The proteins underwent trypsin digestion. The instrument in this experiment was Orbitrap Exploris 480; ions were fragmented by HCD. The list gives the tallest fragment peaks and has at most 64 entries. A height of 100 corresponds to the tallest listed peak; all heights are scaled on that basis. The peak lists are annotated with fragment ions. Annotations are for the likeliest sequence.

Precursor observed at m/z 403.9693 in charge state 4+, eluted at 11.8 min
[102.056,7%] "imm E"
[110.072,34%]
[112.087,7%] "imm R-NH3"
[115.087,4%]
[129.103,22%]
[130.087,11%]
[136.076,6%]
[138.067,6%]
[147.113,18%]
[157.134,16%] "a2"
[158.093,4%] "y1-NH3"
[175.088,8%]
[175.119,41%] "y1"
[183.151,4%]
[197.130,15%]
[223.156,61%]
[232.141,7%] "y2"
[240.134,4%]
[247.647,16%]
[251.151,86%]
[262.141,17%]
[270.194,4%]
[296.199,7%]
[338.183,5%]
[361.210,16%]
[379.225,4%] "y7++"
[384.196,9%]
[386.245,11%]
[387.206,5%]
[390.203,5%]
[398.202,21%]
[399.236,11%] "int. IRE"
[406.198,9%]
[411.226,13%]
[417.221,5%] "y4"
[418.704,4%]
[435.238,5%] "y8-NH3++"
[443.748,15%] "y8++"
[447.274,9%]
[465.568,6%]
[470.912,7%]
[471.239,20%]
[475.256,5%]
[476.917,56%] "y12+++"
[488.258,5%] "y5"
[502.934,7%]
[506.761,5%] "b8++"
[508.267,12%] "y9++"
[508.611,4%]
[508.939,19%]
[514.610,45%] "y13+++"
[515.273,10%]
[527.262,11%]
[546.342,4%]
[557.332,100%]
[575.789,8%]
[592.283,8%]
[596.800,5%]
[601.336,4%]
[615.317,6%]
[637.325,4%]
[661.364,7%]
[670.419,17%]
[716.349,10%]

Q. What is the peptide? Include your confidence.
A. AIREQEERLAGQGR
Match probability: 99%
Likely co-fragmented peptide: HLPVVDK/2 at m/z 404.24, with y1 147.113, b2 251.151, y2 262.141, y3 361.210, b4 447.274, b5 546.342, y5 557.332, b6 661.364, y6 670.419